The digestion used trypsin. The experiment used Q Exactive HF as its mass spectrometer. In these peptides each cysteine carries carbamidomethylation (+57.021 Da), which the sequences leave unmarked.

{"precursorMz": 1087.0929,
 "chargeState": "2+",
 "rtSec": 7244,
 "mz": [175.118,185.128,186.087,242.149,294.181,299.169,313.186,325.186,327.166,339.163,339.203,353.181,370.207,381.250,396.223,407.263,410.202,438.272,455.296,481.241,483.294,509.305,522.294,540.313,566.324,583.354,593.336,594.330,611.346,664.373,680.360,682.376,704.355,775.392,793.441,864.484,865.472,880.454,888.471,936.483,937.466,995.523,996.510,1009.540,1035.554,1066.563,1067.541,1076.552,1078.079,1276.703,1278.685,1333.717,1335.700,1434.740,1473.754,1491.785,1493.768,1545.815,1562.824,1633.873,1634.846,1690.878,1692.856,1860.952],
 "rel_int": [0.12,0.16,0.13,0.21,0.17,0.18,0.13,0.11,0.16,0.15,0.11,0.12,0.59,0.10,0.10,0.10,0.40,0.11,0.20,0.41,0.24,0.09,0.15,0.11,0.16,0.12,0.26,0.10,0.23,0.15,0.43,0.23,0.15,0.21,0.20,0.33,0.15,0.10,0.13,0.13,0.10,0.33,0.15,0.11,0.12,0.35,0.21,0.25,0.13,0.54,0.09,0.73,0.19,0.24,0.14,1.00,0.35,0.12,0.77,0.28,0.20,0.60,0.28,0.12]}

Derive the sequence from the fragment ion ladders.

Converting the precursor at m/z 1087.0929 (2+) to neutral mass gives 2172.171 Da.

In the y series, reading runs from the C-terminus and begins at water plus a proton (19.018):
y2 294.181: +275.163 = a gap that could be F + K
y3 407.263: +113.082 = L/I
y4 522.294: +115.031 = D
y5 593.336: +71.042 = A
y6 680.360: +87.024 = S
y7 793.441: +113.081 = L/I
y8 864.484: +71.043 = A
y9 995.523: +131.039 = M
y10 1066.563: +71.040 = A
y12 1276.703: +210.140 = a gap that could be L/I + P
y13 1333.717: +57.014 = G
y15 1491.785: +158.068 = a gap that could be A + S, or G + T
y16 1562.824: +71.039 = A
y17 1633.873: +71.049 = A
y18 1690.878: +57.005 = G
Between the last y ion and the whole peptide (MH+): 482.30 = residues left unassigned

From the N-terminus, the b series, with one proton (1.007) as its origin:
b2 185.128: +184.121 = a gap that could be A + L/I
b3 313.186: +128.058 = Q
b4 370.207: +57.021 = G
b5 483.294: +113.087 = L/I
b6 540.313: +57.019 = G
b7 611.346: +71.033 = A
b8 682.376: +71.030 = A

What the steps support is {184.121}QGLGAA{158.068}G{210.140}AMALSADL{275.163}; they leave the rest open. L stands for leucine or isoleucine, which have the same mass.

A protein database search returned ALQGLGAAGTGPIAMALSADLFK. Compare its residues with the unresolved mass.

184.121: AL, 184.121 by calculation
158.068: GT, 158.069 by calculation
210.140: PI, 210.137 by calculation
275.163: FK, 275.163 by calculation
Peptide mass: 2172.161 Da (calculated).

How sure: 0.99
Annotation: 1491.785 is y15; 1562.824 is y16; 1333.717 is y13; 1690.878 is y18; 370.207 is b4; 1276.703 is y12; 680.360 is y6; 1066.563 is y10; 864.484 is y8; 995.523 is y9; 1633.873 is y17; 593.336 is y5; 483.294 is b5; 1434.740 is y14; 682.376 is b8; 611.346 is b7; 242.149 is internal LQ; 793.441 is y7; 455.296 is a5; 1634.846 is b19-NH3; 299.169 is internal LQG; 294.181 is y2; 185.128 is b2; 522.294 is y4; 664.373 is b8-H2O; 1473.754 is y15-H2O; 313.186 is b3; 1078.079 is precursor-H2O 2+; 186.087 is internal QG; 583.354 is a7; 1860.952 is y20; 1545.815 is y16-NH3; 353.181 is b4-NH3; 540.313 is b6; 339.203 is internal GPIA; 407.263 is y3; 880.454 is b11-NH3; 594.330 is b7-NH3